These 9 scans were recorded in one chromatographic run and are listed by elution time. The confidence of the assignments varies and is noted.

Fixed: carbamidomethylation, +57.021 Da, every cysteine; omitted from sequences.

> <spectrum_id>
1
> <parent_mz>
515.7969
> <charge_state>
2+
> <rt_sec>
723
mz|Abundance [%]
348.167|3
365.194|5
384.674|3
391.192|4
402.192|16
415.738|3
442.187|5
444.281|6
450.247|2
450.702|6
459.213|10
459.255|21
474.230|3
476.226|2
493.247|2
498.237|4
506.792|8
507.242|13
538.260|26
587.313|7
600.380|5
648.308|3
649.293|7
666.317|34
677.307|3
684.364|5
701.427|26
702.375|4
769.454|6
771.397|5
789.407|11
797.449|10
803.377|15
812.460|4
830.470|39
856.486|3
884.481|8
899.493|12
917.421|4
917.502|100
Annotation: 415.738 [y_7++]; 444.281 [y_4]; 450.247 [y_8-H2O++]; 459.255 [y_8++]; 474.230 [internal SETR]; 506.792 [precursor-H2O++]; 587.313 [b_5]; 600.380 [y_5]; 684.364 [b_6]; 701.427 [y_6]; 769.454 [a_7]; 797.449 [b_7]; 812.460 [y_7-H2O]; 830.470 [y_7]; 856.486 [a_8]; 884.481 [b_8]; 899.493 [y_8-H2O]; 917.502 [y_8]
First choice: ISETRPLSK
Est. probability: 0.99
Precursor mass error: -2.5 ppm
Explained intensity: 59%
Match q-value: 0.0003
From protein: Small ribosomal subunit protein uS17 (rpsQ, A0A1G5J755)
Probable co-eluting peptide: LNHQFTDR, charge 2, m/z 515.76; its peaks: 365.194 [b_3]; 391.192 [y_3]; 493.247 [b_4]; 538.260 [y_4]; 666.317 [y_5]; 803.377 [y_6]; 917.421 [y_7]

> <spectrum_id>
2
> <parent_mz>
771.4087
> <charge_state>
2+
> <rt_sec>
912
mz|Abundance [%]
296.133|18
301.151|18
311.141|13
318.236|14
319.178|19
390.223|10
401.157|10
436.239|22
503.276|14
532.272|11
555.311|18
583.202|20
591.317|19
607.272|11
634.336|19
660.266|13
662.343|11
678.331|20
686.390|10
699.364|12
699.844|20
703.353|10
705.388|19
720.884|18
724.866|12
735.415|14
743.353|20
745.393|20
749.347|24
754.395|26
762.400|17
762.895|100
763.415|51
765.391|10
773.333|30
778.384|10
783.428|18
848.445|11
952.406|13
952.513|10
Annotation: 301.151 [y_3-NH3]; 532.272 [y_5]; 555.311 [b_10++]; 720.884 [y_13++]; 762.400 [precursor-H2O++]; 762.895 [precursor-NH3++]; 765.391 [y_7-NH3]; 952.513 [y_9]
First choice: THTLHLGHIVDNGK
Est. probability: 0.90
Precursor mass error: -5.3 ppm
Explained intensity: 27%
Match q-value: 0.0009

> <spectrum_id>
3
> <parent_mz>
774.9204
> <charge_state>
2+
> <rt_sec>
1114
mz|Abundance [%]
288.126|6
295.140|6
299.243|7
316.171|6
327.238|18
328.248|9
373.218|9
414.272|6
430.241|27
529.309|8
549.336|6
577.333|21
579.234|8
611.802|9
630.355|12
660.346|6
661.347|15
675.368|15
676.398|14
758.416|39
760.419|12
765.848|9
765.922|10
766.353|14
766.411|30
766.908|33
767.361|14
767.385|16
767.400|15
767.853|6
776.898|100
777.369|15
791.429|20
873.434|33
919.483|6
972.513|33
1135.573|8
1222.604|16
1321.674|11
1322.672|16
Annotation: 299.243 [a_3]; 327.238 [b_3]; 373.218 [y_3]; 414.272 [b_4]; 430.241 [y_4]; 529.309 [y_5]; 549.336 [a_5]; 577.333 [b_5]; 611.802 [y_11++]; 630.355 [y_6]; 661.347 [y_12++]; 676.398 [b_6]; 758.416 [y_7]; 765.922 [precursor-H2O++]; 766.411 [precursor-NH3++]; 766.908 [precursor-NH3++ isotope]; 791.429 [b_7]; 873.434 [y_8]; 919.483 [b_8]; 972.513 [y_9]; 1135.573 [y_10]; 1222.604 [y_11]; 1321.674 [y_12]; 1322.672 [y_12 isotope]
First choice: KVVSYVDQTVGPTR
Est. probability: 0.99
Precursor mass error: -2.9 ppm
Explained intensity: 61%
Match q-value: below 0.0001

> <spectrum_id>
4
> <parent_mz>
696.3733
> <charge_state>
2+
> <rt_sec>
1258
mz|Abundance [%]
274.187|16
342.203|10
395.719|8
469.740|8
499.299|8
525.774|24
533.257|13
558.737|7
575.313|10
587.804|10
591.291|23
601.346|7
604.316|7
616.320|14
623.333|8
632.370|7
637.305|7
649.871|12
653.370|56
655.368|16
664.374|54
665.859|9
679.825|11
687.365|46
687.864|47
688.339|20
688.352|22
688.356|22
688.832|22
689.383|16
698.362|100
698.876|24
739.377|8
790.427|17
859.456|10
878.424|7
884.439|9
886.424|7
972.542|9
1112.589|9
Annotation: 342.203 [b_3]; 395.719 [y_7++]; 499.299 [y_4]; 525.774 [y_9++]; 575.313 [y_10++]; 623.333 [y_11-NH3++]; 653.370 [y_6]; 664.374 [precursor-CH4SO++]; 687.365 [precursor-H2O++]; 687.864 [precursor-NH3++]; 739.377 [b_6]; 790.427 [y_7]
First choice: EIVIM[Oxidation]HPGPINR
Est. probability: 0.90
Precursor mass error: -5.1 ppm
Explained intensity: 40%
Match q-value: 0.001

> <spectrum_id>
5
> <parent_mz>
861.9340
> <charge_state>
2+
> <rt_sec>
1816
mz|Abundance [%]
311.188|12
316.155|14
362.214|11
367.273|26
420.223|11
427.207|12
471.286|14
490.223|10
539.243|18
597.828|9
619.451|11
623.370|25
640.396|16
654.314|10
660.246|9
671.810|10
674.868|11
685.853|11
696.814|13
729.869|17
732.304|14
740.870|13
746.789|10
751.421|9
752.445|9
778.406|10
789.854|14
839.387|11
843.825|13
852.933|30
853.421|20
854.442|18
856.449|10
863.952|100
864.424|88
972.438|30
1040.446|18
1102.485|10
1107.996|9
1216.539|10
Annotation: 623.370 [b_6]; 751.421 [b_7]; 852.933 [precursor-H2O++]; 853.421 [precursor-NH3++]; 972.438 [y_8]
First choice: APILIDQPEDNLDNR
Est. probability: 0.60
Next best: something else (prob. 0.40)

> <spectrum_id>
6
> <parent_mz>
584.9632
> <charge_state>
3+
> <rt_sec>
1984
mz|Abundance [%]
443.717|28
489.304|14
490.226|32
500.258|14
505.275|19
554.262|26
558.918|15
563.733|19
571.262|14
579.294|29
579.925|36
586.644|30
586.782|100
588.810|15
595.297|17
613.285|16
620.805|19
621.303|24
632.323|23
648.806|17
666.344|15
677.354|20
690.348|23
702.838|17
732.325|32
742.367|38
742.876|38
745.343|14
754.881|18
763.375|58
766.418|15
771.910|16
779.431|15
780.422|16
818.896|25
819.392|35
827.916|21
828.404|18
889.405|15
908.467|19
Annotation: 490.226 [b_4]; 632.323 [y_10++]; 666.344 [y_5]; 732.325 [b_6]; 763.375 [y_12++]; 779.431 [y_6]; 818.896 [y_13-NH3++]; 819.392 [y_13-NH3++ isotope]; 908.467 [y_7]
First choice: VQFDNQIEIEFDKK
Est. probability: 0.90
Precursor mass error: -3.0 ppm
Explained intensity: 26%
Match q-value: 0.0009

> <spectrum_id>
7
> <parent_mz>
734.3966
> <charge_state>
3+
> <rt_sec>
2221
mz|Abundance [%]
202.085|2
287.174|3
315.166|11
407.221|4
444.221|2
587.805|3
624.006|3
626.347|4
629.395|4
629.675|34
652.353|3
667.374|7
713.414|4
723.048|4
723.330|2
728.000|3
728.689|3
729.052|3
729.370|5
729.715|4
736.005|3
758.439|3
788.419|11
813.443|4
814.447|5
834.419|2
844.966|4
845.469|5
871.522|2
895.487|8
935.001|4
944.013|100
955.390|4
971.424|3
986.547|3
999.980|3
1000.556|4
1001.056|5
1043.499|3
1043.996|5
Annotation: 202.085 [b_2]; 287.174 [a_3]; 315.166 [b_3]; 407.221 [y_7++]; 587.805 [y_10++]; 626.347 [b_6]; 629.675 [y_17+++]; 667.374 [y_18+++]; 788.419 [y_14++]; 813.443 [y_7]; 844.966 [y_15++]; 845.469 [y_15++ isotope]; 895.487 [y_16++]; 935.001 [y_17-H2O++]; 944.013 [y_17++]; 1000.556 [y_18++]; 1001.056 [y_18++ isotope]
First choice: SNIPTISSVKPYTPLELEGR
Est. probability: 0.90
Precursor mass error: -2.7 ppm
Explained intensity: 74%
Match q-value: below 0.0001

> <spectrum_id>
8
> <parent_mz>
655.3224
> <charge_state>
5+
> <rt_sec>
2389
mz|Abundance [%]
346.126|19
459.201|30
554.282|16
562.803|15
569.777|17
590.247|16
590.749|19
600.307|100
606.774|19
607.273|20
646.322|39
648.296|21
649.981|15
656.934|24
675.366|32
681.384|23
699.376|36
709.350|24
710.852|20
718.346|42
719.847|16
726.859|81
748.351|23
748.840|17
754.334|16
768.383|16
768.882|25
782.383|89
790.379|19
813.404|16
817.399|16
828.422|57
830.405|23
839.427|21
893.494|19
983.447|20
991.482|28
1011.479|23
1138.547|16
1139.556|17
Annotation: 569.777 [y_10++]; 600.307 [y_6]; 646.322 [b_11++]; 681.384 [b_6]; 699.376 [y_7]; 709.350 [b_13-H2O++]; 718.346 [b_13++]; 748.351 [y_13++]; 782.383 [b_14++]; 828.422 [y_8]; 830.405 [b_15-NH3++]; 991.482 [y_9]; 1011.479 [b_18++]; 1138.547 [y_10]; 1139.556 [y_10 isotope]
First choice: KLPNVELMHNDSGQITDEIFYEVSAGHTK
Est. probability: 0.90
Precursor mass error: -1.9 ppm
Explained intensity: 50%
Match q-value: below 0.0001

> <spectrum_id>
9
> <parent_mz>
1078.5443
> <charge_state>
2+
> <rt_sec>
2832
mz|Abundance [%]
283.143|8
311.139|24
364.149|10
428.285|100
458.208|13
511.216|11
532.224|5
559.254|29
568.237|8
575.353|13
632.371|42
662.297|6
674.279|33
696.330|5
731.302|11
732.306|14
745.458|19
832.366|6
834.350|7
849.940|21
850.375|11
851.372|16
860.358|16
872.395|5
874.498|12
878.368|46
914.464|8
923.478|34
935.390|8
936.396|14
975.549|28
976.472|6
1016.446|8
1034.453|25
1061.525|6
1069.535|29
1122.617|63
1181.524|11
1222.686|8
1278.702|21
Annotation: 283.143 [a_2]; 311.139 [b_2]; 364.149 [internal FTD]; 428.285 [y_4]; 458.208 [b_3]; 511.216 [internal FFTD]; 559.254 [b_4]; 575.353 [y_5]; 632.371 [y_6]; 674.279 [b_5]; 731.302 [b_6]; 745.458 [y_7]; 849.940 [y_16++]; 850.375 [a_7]; 860.358 [b_7-H2O]; 874.498 [y_8]; 878.368 [b_7]; 914.464 [y_17-H2O++]; 923.478 [y_17++]; 935.390 [b_8]; 975.549 [y_9]; 1016.446 [b_9-H2O]; 1034.453 [b_9]; 1069.535 [precursor-H2O++]; 1122.617 [y_10]; 1181.524 [b_10]; 1278.702 [y_12]
First choice: YFFTDGFGVFTELGFPIAK
Est. probability: 0.60
Next best: YFFTDGFGVFTEIGFPIAK (prob. 0.25)
Leucine and isoleucine cannot be told apart here.

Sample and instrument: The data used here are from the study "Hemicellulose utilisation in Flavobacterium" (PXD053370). Organism of origin: Flavobacterium sp. F52. Recorded for this sample: strain: DSM2064 (UW101); material: whole cells; medium: minimal A medium with xyloglucan. Proteins were digested with trypsin. Source instrument: Orbitrap Fusion.